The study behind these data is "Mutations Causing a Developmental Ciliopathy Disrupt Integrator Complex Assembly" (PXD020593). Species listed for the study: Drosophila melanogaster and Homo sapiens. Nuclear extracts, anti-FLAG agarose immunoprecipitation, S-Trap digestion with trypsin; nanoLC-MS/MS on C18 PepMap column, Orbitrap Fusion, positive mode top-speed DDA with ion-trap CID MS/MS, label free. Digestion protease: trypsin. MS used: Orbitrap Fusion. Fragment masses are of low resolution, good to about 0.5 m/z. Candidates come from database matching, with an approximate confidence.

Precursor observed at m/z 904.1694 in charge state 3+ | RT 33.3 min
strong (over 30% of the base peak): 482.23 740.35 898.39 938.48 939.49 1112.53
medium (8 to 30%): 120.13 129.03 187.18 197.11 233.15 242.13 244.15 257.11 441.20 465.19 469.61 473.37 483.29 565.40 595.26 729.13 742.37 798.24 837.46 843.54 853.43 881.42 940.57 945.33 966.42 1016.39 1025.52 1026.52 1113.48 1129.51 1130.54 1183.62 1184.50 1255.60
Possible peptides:
1) LAKENELFAIQQAAASSPVFLPPLR (prob. 99%)
Modified residues: none
Molecular formula: C125H200N32O35
Calculated monoisotopic mass: 2709.4854 Da
Bonds covered: 12 of 24
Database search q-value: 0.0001
Protein match: LD41464p (Dmel\CG17002, Q7JQT8)
Species: Drosophila melanogaster
Precursor neutral mass: 2709.486 Da
Fragment matches: 482.23 -> y4; 938.48 -> y8; 1112.53 -> y10; 939.49 -> y8 13C; 898.39 -> parent-H2O³⁺; 1025.52 -> y9; 742.37 -> y6; 120.13 -> F immonium; 469.61 -> y8²⁺; 1016.39 -> b9; 595.26 -> y5; 1113.48 -> y10 13C; 483.29 -> y4 13C; 729.13 -> b13²⁺; 1183.62 -> y11; 1129.51 -> b10; 1184.50 -> y11 13C; 945.33 -> b8; 1130.54 -> b10 13C; 473.37 -> b8²⁺; 565.40 -> b10²⁺; 843.54 -> b16²⁺; 465.19 -> y4-NH3; 798.24 -> b7